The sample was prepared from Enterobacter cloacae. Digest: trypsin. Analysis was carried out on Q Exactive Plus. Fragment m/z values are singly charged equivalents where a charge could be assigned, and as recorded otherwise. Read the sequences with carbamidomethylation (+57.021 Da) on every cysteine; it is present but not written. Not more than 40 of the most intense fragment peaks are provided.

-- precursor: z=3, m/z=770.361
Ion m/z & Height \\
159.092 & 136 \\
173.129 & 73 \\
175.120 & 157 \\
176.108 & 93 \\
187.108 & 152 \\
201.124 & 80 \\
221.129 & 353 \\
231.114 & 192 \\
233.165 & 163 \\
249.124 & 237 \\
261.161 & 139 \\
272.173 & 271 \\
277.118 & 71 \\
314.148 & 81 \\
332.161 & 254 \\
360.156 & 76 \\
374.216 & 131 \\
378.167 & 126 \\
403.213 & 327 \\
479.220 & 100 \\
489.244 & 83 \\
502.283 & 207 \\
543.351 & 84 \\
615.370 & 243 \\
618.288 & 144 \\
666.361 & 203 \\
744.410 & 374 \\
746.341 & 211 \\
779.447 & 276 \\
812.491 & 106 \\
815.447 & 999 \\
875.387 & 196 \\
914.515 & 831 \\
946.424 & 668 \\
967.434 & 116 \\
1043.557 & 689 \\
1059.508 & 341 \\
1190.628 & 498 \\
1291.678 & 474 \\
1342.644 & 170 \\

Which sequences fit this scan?
LFMEAFNNPWLAEQEDQAR (prob. 0.99)

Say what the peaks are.
175.120 y1 +R | 374.216 y3 +QA | 489.244 y4 +D | 618.288 y5 +E | 746.341 y6 +Q | 875.387 y7 +E | 946.424 y8 +A | 1059.508 y9 +L | 1342.644 y11 +PW | 261.161 b2 +LF | 967.434 b8 | 233.165 a2 | 159.092 Imm-W

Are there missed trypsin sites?
It has none.

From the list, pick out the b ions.
b2 and b8.